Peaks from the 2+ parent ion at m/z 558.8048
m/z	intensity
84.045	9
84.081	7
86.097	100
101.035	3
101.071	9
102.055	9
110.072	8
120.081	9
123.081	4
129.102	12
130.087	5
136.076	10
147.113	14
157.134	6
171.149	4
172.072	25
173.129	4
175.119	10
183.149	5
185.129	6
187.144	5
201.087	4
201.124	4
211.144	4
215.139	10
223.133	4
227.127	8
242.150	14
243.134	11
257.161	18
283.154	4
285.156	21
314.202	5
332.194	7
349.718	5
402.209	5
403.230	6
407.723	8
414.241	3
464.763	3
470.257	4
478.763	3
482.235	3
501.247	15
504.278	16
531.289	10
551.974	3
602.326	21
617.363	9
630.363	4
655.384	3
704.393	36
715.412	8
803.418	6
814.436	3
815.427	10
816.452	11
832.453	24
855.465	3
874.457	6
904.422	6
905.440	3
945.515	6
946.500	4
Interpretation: [Carbamyl]-GALQSITAGQK, confident, 99%
Theoretical neutral mass: 1115.5935 Da | Matched intensity: 63% | Bond coverage: 9 of 10 | Protein: Lysine-specific demethylase 4A (KDM4A, O75164) | Position in protein: 894-904 | Organism: Homo sapiens | Order not shown by the fragments: G9-Q10
Matched peaks:
- 147.113: y1 +K
- 332.194: y3 +GQ
- 403.230: y4 +A
- 504.278: y5 +T
- 617.363: y6 +I
- 704.393: y7 +S
- 832.453: y8 +Q
- 101.035: b1 +[Carbamyl]-G
- 172.072: b2 +A
- 285.156: b3 +L
- 129.102: y1-H2O
- 130.087: y1-NH3
- 814.436: y8-H2O
- 815.427: y8-NH3
- 407.723: y8-H2O^2+
- 464.763: y9-NH3^2+
- 482.235: b5-H2O
- 257.161: a3
- 157.134: internal AL-CO
- 173.129: internal SI-CO
- 185.129: internal AL
- 187.144: internal IT-CO
- 201.124: internal SI
- 215.139: internal IT
- 242.150: internal LQ
- 84.045: Q-NH3 immonium
- 84.081: K-NH3 immonium
- 86.097: L/I immonium
- 101.071: Q immonium

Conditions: Species sampled: Homo sapiens. The sample: strain: U2OS; treatment: hydroxyurea; time: 24 h; extract: His10-SUMO-2 conjugate purification (denaturing). The digesting enzyme was trypsin. Fragmented using HCD.